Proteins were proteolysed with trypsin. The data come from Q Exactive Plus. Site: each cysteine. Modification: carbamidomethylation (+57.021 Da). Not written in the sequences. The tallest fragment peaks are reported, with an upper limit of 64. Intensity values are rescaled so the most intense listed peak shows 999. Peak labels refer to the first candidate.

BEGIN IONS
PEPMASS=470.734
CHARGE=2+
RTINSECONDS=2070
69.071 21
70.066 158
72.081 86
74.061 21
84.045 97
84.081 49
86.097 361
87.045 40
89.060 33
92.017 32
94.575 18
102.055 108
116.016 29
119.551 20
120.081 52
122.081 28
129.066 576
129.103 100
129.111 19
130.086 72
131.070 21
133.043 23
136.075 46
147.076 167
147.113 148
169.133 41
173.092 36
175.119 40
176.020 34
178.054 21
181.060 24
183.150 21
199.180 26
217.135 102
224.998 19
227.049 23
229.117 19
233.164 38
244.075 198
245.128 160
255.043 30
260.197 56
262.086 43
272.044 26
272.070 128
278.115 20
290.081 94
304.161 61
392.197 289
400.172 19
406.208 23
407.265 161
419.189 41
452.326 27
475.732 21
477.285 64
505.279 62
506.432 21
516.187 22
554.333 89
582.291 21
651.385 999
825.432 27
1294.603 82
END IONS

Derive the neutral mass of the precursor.
939.453 Da = 2 × (m/z − 1.00728).

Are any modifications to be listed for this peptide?
No modification to report.

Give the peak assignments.
* 70.066 = imm P
* 84.045 = imm E-H2O
* 84.081 = imm K-NH3
* 86.097 = imm L/I
* 102.055 = a1
* 120.081 = imm F
* 129.103 = y1-H2O
* 130.086 = y1-NH3
* 133.043 = imm C(cam)
* 147.113 = y1
* 217.135 = PF-CO internal
* 245.128 = PF internal
* 260.197 = y2
* 262.086 = a2
* 272.070 = b2-H2O
* 290.081 = b2
* 392.197 = PFF internal
* 406.208 = y6++
* 407.265 = y3
* 505.279 = PFFI internal
* 516.187 = b4-H2O
* 554.333 = y4
* 651.385 = y5

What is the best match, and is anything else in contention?
ECPFFIK - 0.99

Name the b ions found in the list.
b2.

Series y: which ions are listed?
y1, y2, y3, y4, y5 and y6.

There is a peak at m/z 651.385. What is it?
m/z 651.385 is due to y5, that is, the last 5 residues (PFFIK), charge 1+.

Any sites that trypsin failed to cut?
Count: 0.